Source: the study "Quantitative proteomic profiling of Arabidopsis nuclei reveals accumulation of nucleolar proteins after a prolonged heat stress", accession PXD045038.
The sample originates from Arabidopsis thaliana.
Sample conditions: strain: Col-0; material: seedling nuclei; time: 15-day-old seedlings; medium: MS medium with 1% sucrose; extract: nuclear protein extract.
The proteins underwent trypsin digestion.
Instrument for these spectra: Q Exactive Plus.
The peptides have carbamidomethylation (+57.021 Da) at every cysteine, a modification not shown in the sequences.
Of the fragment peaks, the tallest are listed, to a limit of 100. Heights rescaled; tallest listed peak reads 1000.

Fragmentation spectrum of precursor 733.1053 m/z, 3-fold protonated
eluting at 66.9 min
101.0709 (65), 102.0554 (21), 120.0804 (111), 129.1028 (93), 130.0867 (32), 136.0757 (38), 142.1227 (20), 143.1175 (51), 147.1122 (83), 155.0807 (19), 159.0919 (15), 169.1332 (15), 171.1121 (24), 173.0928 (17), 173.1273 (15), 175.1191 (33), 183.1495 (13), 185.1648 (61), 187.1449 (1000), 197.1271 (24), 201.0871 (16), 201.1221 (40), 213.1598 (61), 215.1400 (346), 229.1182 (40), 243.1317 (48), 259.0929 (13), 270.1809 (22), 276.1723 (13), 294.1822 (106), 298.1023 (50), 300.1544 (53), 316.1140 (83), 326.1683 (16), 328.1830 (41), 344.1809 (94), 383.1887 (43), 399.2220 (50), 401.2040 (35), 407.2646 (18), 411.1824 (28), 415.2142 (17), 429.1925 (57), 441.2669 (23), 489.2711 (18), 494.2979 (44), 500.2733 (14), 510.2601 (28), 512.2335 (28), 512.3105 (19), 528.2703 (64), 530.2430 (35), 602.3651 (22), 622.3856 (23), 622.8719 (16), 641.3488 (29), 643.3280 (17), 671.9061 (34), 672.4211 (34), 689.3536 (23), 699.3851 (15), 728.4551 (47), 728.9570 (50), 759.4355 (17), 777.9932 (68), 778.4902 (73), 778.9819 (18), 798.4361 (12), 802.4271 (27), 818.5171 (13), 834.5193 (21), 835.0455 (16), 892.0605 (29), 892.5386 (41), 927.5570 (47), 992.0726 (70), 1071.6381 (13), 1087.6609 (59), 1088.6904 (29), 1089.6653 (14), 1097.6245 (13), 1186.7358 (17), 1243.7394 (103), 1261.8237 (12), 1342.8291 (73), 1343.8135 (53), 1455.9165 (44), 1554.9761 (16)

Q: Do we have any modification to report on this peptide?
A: No, none to report.

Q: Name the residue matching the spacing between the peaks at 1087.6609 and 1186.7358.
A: Observed difference: 99.0749. Matching residue: valine (V). Residue mass: 99.0684.

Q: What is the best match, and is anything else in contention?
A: TLEADIVIVGVGGRPIISLFK
Assignment confidence: 0.99

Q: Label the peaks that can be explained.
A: 102.0554 [immonium E] | 120.0804 [immonium F] | 129.1028 [y(1)-18] | 130.0867 [y(1)-17] | 147.1122 [y(1)] | 173.0928 [internal-EA-28] | 173.1273 [internal-IS-28] | 185.1648 [internal-IV-28] | 187.1449 [a(2)] | 197.1271 [b(2)-18] | 201.0871 [internal-EA] | 201.1221 [internal-IS] | 213.1598 [internal-IV] | 215.1400 [b(2)] | 229.1182 [internal-DI] | 243.1317 [internal-LE] | 270.1809 [internal-IVG] | 276.1723 [y(2)-18] | 294.1822 [y(2)] | 298.1023 [internal-EAD-18] | 300.1544 [internal-ADI] | 316.1140 [internal-EAD] | 326.1683 [b(3)-18] | 344.1809 [b(3)] | 399.2220 [internal-ADIV] | 407.2646 [y(3)] | 415.2142 [b(4)] | 441.2669 [internal-DIVI] | 494.2979 [y(4)] | 512.2335 [b(5)-18] | 530.2430 [b(5)] | 622.3856 [y(12)^2+] | 643.3280 [b(6)] | 671.9061 [y(13)^2+] | 728.4551 [y(14)^2+] | 728.9570 [y(14)^2+ isotope] | 777.9932 [y(15)^2+] | 778.4902 [y(15)^2+ isotope] | 834.5193 [y(16)^2+] | 892.0605 [y(17)^2+] | 927.5570 [y(18)^2+] | 992.0726 [y(19)^2+] | 1087.6609 [y(10)] | 1186.7358 [y(11)] | 1243.7394 [y(12)] | 1342.8291 [y(13)] | 1455.9165 [y(14)] | 1554.9761 [y(15)]

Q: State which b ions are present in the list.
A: b2, b3, b4, b5 and b6.